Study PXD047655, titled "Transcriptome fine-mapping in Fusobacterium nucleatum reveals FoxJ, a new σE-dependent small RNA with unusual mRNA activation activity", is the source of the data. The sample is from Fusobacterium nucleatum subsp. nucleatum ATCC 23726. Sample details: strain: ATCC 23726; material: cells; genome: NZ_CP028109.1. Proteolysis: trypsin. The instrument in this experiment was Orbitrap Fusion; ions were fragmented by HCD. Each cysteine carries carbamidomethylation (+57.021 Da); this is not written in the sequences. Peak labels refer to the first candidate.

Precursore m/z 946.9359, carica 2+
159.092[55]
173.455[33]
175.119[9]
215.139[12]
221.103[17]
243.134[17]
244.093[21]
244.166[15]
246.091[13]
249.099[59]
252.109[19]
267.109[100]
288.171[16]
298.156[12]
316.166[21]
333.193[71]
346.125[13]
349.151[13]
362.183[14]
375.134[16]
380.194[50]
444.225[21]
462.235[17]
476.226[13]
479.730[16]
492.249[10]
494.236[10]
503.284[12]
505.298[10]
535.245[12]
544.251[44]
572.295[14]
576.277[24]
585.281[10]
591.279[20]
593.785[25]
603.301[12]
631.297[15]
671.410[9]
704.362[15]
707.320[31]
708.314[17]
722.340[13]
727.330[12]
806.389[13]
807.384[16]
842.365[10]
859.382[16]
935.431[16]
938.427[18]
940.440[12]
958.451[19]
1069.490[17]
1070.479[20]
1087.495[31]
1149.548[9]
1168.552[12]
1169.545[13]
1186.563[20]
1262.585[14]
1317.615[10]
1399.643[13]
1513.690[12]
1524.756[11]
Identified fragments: {"333.193": "y2 +WK", "462.235": "y3 +E", "576.277": "y4 +N", "707.320": "y5 +M", "806.389": "y6 +V", "935.431": "y7 +E", "1262.585": "y10 +NNV", "1399.643": "y11 +H", "1513.690": "y12 +N", "267.109": "b2 +EH", "380.194": "b3 +I", "494.236": "b4 +N", "631.297": "b5 +H", "859.382": "b7 +NN", "958.451": "b8 +V", "479.730": "b8^2+", "1087.495": "b9 +E", "544.251": "b9^2+", "1186.563": "b10 +V", "593.785": "b10^2+", "1317.615": "b11 +M", "316.166": "y2-17", "444.225": "y3-18", "249.099": "b2-18", "362.183": "b3-18", "476.226": "b4-18", "727.330": "b6-18", "940.440": "b8-18", "1069.490": "b9-18", "535.245": "b9-18^2+", "1168.552": "b10-18", "1169.545": "b10-17", "603.301": "a5", "938.427": "prec-17^2+", "244.093": "int. NE", "246.091": "int. MN", "252.109": "int. NH", "375.134": "int. MNE", "159.092": "imm. W"}
Proposed sequence: EHINHNNVEVMNEWK [very strong]
Chemical formula: C81H121N25O26S
Precursor error: -3.3 ppm
Matched intensity: 72%
Cleavages seen: 11 of 14
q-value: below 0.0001
Protein: UDP-N-acetylmuramate--L-alanine ligase (murC, Q8RDQ2)
Residues the ladder does not order: E1-H2, W14-K15